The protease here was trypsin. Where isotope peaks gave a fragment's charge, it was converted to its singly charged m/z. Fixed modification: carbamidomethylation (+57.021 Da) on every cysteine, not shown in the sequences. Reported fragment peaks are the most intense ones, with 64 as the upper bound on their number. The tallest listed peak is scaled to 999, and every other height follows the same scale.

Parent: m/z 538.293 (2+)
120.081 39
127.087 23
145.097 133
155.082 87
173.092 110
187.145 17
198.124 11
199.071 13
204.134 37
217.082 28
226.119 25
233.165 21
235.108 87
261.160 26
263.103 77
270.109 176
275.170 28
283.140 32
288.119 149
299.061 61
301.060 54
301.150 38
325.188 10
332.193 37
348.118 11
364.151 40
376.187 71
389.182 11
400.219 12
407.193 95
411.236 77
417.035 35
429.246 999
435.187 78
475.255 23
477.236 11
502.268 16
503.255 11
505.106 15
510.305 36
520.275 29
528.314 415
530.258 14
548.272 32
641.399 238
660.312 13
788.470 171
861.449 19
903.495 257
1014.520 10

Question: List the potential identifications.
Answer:
  ATDFIVPGAGK (prob. 99%)

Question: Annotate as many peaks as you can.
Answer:
204.13  y2
275.17  y3
332.19  y4
429.25  y5
528.31  y6
641.40  y7
788.47  y8
903.50  y9
173.09  b2
288.12  b3
435.19  b4
548.27  b5
155.08  b2-18
270.11  b3-18
530.26  b5-18
145.10  a2
407.19  a4
520.28  a5
199.07  int. TD-18
217.08  int. TD
226.12  int. PGA
233.17  int. FI-28
235.11  int. DF-28
261.16  int. FI
263.10  int. DF
283.14  int. PGAG
325.19  int. VPGA
364.15  int. TDF
376.19  int. DFI
475.26  int. DFIV
477.24  int. TDFI
120.08  imm(F)

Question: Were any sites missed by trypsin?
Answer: None present.

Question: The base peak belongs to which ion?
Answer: The peak at m/z 429.246 comes from y5, that is, the last 5 residues (PGAGK), charge 1+.

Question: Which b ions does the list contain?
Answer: b2, b3, b4 and b5.